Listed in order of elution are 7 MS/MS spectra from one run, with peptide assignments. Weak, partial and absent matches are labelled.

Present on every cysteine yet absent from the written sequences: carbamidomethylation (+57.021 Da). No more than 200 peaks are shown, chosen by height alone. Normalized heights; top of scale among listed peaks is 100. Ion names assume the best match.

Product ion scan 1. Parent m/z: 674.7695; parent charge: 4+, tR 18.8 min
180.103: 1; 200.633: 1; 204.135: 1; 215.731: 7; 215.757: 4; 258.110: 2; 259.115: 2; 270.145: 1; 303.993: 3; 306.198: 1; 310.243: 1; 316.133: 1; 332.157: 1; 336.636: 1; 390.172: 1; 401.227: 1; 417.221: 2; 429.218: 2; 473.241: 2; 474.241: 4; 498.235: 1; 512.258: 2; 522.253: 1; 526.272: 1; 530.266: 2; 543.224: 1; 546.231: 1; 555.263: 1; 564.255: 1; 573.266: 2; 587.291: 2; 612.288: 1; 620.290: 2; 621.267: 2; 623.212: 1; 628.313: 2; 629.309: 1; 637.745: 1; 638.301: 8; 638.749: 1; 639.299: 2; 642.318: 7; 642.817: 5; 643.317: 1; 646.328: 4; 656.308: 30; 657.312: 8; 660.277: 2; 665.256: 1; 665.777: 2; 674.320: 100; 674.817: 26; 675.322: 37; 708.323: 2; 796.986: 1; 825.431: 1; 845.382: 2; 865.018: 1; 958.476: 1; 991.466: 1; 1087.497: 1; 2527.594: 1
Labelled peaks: none
Possible peptides: no confident match

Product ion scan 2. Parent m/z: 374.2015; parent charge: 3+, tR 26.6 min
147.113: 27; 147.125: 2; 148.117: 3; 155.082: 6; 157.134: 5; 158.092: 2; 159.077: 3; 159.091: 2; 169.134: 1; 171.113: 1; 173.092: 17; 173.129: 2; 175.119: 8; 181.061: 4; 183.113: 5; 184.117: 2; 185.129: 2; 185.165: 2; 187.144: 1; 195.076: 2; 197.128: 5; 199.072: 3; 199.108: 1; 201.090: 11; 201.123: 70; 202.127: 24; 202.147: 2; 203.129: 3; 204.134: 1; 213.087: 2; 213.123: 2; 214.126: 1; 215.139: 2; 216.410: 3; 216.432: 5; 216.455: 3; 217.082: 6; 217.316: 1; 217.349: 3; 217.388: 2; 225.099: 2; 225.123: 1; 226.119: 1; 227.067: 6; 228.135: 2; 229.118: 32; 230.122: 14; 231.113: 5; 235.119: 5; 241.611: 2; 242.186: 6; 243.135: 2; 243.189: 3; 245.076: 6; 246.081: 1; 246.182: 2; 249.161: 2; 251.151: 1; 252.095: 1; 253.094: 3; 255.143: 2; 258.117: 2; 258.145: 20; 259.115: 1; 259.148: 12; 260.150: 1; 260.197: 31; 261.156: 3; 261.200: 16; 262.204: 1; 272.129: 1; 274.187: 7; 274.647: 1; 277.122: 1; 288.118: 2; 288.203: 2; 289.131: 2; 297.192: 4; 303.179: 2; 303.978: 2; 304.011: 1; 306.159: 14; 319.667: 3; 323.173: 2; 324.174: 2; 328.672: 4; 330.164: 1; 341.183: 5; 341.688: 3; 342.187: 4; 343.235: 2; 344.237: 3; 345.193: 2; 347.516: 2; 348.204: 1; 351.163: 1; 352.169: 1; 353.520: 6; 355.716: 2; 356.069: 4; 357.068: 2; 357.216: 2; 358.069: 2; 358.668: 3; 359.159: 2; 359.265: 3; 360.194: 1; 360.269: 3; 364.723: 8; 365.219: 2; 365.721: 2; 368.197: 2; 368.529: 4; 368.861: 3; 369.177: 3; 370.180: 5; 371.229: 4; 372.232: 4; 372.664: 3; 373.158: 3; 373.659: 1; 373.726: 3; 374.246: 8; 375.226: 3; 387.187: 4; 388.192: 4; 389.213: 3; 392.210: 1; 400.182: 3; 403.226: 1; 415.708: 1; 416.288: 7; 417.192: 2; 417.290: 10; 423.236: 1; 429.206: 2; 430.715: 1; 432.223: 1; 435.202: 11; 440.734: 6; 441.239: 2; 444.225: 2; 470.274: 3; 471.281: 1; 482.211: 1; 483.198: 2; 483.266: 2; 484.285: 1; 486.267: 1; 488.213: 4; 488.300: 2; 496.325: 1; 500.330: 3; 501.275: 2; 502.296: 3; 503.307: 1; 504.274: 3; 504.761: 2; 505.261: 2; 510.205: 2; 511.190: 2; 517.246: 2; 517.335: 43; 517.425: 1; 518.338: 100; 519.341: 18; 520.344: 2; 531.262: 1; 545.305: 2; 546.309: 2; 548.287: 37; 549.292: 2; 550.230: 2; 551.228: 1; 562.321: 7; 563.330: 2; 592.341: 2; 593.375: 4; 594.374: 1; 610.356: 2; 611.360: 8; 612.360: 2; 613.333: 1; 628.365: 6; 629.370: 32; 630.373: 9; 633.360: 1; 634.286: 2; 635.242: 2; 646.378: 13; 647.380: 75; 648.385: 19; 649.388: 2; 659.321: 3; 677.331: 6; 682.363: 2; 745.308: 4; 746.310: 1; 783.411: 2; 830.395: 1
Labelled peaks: none
Possible peptides: unassigned

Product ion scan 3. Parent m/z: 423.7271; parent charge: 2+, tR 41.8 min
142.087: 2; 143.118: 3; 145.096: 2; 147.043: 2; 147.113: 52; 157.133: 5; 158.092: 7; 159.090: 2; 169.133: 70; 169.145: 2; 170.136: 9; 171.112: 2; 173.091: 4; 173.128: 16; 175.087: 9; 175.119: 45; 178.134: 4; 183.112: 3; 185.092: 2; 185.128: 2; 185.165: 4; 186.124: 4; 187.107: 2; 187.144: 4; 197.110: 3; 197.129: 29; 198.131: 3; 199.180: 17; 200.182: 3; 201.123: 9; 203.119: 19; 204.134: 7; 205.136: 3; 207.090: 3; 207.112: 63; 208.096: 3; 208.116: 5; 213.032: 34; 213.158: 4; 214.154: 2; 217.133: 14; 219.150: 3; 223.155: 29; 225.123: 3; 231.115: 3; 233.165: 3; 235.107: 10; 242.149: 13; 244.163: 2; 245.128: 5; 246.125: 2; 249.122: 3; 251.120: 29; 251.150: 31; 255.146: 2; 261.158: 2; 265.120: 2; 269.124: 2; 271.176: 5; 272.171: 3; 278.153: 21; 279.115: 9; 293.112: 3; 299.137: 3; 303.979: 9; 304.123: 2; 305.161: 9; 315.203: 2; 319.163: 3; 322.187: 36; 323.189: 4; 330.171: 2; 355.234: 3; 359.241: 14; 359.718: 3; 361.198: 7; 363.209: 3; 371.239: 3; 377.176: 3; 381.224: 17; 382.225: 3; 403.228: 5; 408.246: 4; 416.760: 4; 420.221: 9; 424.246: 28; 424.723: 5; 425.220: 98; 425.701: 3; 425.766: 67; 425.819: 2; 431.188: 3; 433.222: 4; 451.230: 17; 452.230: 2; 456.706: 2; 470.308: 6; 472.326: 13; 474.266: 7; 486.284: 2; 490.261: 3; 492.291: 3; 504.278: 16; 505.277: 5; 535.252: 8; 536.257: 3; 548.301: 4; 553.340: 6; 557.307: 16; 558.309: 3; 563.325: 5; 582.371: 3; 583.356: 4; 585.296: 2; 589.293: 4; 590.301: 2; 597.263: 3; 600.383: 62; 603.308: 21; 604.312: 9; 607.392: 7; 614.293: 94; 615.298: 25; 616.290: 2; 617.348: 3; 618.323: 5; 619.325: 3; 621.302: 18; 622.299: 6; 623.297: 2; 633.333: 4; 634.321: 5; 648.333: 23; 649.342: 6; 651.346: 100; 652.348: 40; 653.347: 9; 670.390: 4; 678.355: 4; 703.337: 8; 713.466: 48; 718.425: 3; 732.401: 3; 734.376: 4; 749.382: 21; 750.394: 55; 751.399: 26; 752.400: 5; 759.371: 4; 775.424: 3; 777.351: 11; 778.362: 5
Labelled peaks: none
Possible peptides: no reliable match

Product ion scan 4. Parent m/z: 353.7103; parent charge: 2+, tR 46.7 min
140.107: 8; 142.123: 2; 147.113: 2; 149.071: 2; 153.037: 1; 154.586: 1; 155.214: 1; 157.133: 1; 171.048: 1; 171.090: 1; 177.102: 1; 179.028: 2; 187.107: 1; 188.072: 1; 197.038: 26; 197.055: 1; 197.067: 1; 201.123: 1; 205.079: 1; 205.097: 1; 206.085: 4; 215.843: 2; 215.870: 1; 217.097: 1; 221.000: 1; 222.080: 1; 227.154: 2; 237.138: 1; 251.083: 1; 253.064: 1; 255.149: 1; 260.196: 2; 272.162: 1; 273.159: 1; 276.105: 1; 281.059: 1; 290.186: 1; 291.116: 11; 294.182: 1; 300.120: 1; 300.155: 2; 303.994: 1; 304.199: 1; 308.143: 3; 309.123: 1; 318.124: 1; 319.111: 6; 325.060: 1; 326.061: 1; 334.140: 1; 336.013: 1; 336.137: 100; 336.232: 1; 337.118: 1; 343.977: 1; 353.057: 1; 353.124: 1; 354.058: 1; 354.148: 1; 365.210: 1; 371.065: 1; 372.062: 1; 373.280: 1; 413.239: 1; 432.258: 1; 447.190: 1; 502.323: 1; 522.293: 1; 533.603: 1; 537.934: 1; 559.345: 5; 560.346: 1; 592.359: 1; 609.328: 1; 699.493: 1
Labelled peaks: none
Possible peptides: unassigned

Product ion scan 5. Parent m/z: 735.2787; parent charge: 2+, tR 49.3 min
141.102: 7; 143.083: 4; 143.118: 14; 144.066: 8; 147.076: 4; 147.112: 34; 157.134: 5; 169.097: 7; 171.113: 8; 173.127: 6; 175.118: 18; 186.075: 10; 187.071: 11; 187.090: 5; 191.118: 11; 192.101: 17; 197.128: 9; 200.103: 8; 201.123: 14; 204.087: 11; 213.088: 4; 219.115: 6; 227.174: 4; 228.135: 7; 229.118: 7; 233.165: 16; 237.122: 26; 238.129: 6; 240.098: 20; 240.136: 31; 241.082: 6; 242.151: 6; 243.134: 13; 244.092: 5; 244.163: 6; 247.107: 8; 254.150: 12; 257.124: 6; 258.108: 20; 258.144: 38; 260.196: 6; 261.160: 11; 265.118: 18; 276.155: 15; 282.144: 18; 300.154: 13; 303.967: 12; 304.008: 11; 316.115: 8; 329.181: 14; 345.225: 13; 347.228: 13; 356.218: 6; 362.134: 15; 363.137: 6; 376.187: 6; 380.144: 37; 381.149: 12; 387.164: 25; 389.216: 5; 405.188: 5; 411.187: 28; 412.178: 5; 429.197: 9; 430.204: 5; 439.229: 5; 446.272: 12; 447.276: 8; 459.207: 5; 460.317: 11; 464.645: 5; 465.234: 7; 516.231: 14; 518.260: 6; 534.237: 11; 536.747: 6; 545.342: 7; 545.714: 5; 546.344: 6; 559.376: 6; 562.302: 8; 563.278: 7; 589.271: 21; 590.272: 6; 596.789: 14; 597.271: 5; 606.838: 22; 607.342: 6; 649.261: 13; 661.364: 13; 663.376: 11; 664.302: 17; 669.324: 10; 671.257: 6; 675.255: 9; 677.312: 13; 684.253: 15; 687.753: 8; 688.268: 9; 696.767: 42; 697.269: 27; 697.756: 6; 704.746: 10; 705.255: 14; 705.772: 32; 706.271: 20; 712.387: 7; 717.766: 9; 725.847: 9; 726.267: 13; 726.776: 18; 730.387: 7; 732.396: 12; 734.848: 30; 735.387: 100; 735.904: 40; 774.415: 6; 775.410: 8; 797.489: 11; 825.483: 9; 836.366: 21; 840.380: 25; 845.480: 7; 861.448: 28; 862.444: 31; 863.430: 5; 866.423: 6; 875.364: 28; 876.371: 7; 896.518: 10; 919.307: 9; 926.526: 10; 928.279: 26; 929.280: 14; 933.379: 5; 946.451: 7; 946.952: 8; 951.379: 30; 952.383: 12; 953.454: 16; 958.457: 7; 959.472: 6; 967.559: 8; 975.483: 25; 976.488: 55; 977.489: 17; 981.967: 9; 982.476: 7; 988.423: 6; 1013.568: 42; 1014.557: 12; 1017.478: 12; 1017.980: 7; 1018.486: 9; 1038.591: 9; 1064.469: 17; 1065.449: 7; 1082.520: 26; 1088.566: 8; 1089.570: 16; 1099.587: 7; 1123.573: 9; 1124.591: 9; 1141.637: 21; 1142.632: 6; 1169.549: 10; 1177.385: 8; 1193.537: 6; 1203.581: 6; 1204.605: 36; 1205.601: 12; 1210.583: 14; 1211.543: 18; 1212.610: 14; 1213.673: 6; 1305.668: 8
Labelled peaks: none
Possible peptides: unidentified

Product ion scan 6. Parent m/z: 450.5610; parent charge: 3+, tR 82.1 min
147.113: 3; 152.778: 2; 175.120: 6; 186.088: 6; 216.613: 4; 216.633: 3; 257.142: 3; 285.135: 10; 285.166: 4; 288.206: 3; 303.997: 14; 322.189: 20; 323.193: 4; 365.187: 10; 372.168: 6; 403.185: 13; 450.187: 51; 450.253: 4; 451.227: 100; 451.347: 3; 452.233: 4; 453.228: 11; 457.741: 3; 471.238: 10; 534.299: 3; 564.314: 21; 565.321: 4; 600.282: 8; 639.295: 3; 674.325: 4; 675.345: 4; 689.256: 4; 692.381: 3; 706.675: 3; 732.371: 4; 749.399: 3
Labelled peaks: none
Possible peptides: none found

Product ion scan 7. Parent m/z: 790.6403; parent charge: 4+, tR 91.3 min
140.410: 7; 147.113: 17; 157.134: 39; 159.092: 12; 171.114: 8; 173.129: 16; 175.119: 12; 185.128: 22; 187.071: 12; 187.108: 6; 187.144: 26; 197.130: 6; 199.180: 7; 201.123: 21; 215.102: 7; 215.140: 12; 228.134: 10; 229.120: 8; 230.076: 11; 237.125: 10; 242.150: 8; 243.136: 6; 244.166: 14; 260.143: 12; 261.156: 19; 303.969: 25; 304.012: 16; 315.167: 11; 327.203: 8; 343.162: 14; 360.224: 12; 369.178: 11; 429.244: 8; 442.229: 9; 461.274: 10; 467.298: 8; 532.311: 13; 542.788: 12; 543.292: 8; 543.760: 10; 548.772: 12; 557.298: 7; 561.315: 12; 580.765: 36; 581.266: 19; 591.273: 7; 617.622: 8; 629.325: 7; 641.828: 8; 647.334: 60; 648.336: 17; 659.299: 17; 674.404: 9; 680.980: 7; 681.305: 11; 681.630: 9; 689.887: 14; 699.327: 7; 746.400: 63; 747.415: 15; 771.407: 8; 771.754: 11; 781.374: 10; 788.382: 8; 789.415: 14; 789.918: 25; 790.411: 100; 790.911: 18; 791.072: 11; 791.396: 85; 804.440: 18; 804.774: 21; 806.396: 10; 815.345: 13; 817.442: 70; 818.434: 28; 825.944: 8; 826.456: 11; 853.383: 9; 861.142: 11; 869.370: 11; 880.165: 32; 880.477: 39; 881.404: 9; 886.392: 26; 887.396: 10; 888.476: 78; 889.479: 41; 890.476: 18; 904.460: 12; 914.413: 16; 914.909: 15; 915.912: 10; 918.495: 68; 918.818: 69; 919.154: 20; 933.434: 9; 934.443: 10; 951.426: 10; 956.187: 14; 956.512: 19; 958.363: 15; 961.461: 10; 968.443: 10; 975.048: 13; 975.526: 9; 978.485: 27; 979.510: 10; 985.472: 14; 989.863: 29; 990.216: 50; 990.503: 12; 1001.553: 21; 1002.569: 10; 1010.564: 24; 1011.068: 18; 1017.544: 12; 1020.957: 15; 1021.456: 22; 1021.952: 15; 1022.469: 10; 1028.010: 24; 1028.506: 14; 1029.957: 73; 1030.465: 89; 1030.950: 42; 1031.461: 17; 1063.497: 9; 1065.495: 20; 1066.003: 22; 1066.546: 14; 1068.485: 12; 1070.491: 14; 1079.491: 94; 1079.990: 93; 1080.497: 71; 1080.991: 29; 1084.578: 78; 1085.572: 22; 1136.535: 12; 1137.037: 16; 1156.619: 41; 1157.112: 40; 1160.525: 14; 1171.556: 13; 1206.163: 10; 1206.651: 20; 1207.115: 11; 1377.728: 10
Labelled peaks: none
Possible peptides: unidentified

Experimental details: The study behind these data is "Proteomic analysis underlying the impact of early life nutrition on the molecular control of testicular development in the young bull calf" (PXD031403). The sample material stems from Bos taurus. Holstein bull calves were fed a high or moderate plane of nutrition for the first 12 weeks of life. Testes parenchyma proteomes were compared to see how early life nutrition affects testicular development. The sample was digested using trypsin. Measured on Q Exactive (HCD).